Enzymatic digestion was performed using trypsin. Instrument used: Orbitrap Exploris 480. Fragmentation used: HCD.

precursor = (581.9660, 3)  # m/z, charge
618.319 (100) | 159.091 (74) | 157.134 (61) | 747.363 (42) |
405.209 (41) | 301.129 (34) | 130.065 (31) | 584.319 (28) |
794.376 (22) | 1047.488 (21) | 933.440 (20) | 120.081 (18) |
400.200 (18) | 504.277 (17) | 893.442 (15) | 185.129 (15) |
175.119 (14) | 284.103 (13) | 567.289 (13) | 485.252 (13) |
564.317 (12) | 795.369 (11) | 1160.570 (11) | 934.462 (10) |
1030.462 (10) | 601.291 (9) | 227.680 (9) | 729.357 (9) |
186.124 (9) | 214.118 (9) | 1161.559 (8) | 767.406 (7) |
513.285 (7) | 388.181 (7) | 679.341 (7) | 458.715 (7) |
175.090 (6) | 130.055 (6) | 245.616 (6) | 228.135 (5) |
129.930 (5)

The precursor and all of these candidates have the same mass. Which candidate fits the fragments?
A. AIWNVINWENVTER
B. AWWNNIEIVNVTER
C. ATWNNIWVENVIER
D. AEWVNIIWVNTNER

AIWNVINWENVTER, listed as A. Counting the matched b and y ions gives 11 for A, 4 for B, 1 for C and 1 for D.

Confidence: 99%
Fragment ions:
| m/z | ion |
|---|---|
| 157.134 | a(2) |
| 159.091 | immonium W |
| 175.119 | y(1) |
| 185.129 | b(2) |
| 186.124 | NV-28 internal |
| 214.118 | NV internal |
| 228.135 | IN internal |
| 301.129 | WN internal |
| 388.181 | y(3)-17 |
| 400.200 | WNV internal |
| 405.209 | y(3) |
| 458.715 | y(7)-17^2 |
| 485.252 | b(4) |
| 504.277 | y(4) |
| 513.285 | IWNV internal |
| 567.289 | b(5)-17 |
| 584.319 | b(5) |
| 601.291 | y(5)-17 |
| 618.319 | y(5) |
| 729.357 | y(6)-18 |
| 747.363 | y(6) |
| 933.440 | y(7) |
| 1030.462 | y(8)-17 |
| 1047.488 | y(8) |
| 1160.570 | y(9) |